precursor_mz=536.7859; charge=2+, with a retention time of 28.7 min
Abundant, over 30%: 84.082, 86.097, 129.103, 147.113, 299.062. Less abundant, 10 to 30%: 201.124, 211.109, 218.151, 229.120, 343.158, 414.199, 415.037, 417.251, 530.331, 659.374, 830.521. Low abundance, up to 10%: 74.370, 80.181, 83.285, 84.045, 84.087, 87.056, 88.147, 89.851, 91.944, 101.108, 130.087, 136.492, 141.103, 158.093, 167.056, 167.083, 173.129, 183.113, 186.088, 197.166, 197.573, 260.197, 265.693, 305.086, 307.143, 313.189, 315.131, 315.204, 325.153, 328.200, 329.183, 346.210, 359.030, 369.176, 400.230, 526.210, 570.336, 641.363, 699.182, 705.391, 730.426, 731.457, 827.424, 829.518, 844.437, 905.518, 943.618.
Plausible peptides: {"(fo)-TVNAEIAQAK": "90%"}
Mods: formylation on the N-terminus
Molecular formula: C45H77N13O17
Theoretical neutral mass: 1071.5560 Da
Mass error: +1.1 ppm
Explained intensity: 68%
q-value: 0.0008
From protein: pyridoxal 5'-phosphate synthase (glutamine hydrolyzing) (SMACR_04671, A0A8S8ZUG5)
Residues: 169-178
Protein's organism: Sordaria macrospora
Observed mass: 1071.557 Da
Labelled peaks: 147.113 y1, 218.151 y2, 346.210 y3, 417.251 y4, 530.331 y5, 659.374 y6, 229.120 b2, 343.158 b3, 414.199 b4, 129.103 y1-H2O, 130.087 y1-NH3, 328.200 y3-H2O, 329.183 y3-NH3, 641.363 y6-H2O, 827.424 y8-NH3, 211.109 b2-H2O, 325.153 b3-H2O, 201.124 a2, 313.189 internal IAQ, 315.131 internal NAE, 84.045 imm E-H2O, 84.082 imm K-NH3, 86.097 imm L/I, 87.056 imm N, 101.108 imm K

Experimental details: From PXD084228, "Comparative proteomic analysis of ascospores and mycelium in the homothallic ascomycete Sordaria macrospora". Biological source: Sordaria macrospora. Protease: trypsin. Run on Q Exactive HF, fragmented with HCD.